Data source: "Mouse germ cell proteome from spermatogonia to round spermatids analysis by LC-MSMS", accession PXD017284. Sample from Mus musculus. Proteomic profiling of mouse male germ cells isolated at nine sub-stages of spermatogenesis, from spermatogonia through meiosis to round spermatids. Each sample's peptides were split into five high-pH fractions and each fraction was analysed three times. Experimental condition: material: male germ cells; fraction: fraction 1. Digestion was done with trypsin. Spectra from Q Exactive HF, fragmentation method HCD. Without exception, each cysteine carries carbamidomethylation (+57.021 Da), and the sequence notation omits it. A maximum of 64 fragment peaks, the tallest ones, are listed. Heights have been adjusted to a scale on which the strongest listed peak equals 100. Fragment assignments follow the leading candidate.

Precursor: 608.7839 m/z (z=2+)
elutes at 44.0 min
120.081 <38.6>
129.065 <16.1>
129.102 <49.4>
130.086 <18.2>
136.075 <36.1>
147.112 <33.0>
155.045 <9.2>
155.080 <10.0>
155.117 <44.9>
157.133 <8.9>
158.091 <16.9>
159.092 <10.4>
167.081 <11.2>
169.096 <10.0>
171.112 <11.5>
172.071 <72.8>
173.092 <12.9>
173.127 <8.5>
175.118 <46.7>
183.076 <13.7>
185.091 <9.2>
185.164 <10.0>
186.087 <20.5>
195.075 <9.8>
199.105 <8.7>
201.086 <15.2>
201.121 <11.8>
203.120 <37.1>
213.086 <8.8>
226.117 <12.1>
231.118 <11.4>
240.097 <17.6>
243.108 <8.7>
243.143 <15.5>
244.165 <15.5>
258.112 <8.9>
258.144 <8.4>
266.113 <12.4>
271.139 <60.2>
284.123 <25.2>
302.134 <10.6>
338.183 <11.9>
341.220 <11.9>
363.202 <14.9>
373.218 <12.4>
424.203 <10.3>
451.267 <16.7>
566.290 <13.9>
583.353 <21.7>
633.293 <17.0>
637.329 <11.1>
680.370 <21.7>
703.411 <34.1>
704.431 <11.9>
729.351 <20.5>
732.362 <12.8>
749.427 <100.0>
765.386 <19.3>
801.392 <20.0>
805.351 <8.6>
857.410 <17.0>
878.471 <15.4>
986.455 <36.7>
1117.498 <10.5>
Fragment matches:
| m/z | ion |
|---|---|
| 136.075 | imm(Y) |
| 158.091 | y1-NH3 |
| 175.118 | y1 |
| 203.120 | a2 |
| 231.118 | b2 |
| 338.183 | y2 |
| 451.267 | y3 |
| 566.290 | y4 |
| 729.351 | y5 |
| 857.410 | y6 |
| 986.455 | y7 |
| 1117.498 | y8 |
Possible sequences:
- VMEQYDIYR (99%)
Formula: C54H81N13O17S
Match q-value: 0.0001
From protein: Kinetochore protein Nuf2 (Nuf2, Q99P69)
Protein positions: 272-280
Protein's organism: Mus musculus
Observed mass: 1215.553 Da